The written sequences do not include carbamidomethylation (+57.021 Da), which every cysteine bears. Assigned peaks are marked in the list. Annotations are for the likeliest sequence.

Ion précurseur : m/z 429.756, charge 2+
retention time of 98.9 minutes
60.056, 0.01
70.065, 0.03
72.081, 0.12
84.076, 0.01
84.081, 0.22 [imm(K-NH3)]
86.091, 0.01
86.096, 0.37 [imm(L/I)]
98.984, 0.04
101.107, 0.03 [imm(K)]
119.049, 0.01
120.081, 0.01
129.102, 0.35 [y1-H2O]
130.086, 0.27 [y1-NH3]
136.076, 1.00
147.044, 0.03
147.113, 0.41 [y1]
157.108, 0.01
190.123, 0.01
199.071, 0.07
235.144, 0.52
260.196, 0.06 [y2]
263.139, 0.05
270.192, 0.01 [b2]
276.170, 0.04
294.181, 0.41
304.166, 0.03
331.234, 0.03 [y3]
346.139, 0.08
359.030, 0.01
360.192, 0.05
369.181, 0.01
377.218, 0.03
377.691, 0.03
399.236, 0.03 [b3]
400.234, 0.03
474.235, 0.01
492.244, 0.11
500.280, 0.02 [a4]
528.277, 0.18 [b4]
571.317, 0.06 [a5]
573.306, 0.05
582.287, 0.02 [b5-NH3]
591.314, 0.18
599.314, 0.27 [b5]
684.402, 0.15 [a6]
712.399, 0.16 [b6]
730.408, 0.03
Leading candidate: RLEEALK
Probability: 0.95
Modified residues: none | Formula: C37H67N11O12 | Matched intensity: 46% | Backbone bonds with an ion: 5 of 6 | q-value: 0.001 | Neutral mass: 857.497 Da | Order not shown by the fragments: R1-L2

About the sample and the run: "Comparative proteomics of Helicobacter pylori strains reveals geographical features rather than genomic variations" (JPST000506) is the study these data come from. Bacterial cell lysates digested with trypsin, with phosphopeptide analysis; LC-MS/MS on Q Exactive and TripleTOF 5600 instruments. Recorded for this sample: organism: Helicobacter pylori. Digestion protease: trypsin.